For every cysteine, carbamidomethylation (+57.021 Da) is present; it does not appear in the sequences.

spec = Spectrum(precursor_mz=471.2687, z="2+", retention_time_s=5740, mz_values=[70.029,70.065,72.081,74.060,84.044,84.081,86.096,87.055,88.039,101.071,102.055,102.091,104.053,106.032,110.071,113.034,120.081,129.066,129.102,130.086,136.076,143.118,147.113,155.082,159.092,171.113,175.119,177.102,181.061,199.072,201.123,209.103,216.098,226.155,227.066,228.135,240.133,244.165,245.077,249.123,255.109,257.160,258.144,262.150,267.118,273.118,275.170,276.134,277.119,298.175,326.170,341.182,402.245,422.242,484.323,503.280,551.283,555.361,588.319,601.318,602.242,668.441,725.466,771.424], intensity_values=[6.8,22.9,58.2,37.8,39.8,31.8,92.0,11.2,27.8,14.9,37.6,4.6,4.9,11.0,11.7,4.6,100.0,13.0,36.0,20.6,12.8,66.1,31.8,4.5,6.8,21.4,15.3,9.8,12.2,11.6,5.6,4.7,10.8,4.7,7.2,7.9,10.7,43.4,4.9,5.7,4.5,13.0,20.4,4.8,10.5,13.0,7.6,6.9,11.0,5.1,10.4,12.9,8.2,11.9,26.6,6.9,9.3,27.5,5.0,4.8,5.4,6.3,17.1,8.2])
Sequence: AVGIEIDPK
Est. probability: 0.98
Mass error: -0.1 ppm; Explained intensity: 51%; Order taken from the database: A1-V2, E5-D7
Assigned peaks: 147.113 is y1, 244.165 is y2, 601.318 is y5, 771.424 is y7, 171.113 is b2, 228.135 is b3, 129.102 is y1-H2O, 130.086 is y1-NH3, 226.155 is y2-H2O, 341.182 is y3-H2O, 143.118 is a2, 326.170 is int IDP, 70.065 is immonium P, 72.081 is immonium V, 84.044 is immonium E-H2O, 84.081 is immonium K-NH3, 86.096 is immonium L/I, 88.039 is immonium D, 102.055 is immonium E
Probably co-isolated: TNGLAPLVR (2+, m/z 470.78): 175.119 is y1, 216.098 is b2, 273.118 is b3, 484.323 is y4, 555.361 is y5, 668.441 is y6, 725.466 is y7

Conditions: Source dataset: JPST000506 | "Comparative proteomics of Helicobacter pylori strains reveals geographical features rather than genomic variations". The digestion used trypsin.